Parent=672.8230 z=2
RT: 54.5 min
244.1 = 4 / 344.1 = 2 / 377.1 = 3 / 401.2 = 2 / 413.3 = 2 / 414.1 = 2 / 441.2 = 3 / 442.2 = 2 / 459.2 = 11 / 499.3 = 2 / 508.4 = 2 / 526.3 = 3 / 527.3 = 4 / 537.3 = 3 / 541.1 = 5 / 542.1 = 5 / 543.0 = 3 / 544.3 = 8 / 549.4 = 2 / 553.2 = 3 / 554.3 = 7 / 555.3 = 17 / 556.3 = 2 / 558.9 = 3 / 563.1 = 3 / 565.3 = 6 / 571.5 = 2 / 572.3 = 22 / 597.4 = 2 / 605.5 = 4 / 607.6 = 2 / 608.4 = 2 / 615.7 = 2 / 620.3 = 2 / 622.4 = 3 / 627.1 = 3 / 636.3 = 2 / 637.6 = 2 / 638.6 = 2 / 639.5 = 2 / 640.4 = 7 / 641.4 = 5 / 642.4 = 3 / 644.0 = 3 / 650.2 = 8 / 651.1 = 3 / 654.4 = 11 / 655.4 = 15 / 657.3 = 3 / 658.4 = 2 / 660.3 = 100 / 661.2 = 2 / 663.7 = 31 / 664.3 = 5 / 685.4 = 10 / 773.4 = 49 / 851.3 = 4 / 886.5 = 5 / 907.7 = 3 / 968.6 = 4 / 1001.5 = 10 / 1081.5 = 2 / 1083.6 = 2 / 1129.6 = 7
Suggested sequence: [Carbamidomethyl]-GTQDILPGESDR, favoured
Precursor neutral mass: 1343.631 Da
Assigned peaks: y6 660.3, y7 773.4, prec-H2O^2 663.7, b5 572.3, b5-NH3 555.3, b4 459.2, y9 1001.5, b6 685.4, a5 544.3, y10 1129.6, b5-H2O 554.3, y10^2 565.3, y8 886.5, b9 968.6, y3 377.1, y5 563.1, b4-H2O 441.2, b5-NH3 13C 556.3, y6 13C 661.2

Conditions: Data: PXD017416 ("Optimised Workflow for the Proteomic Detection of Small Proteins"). The sample is from Bacillus subtilis subsp. subtilis str. 168. Experimental condition: strain: 168 trp+; material: cells; extract: trypsin digest; method: LTQ Orbitrap Elite, CID. Proteins were cut into peptides with trypsin. The fragmentation method was CID. Fragment m/z values are accurate only to about 0.5.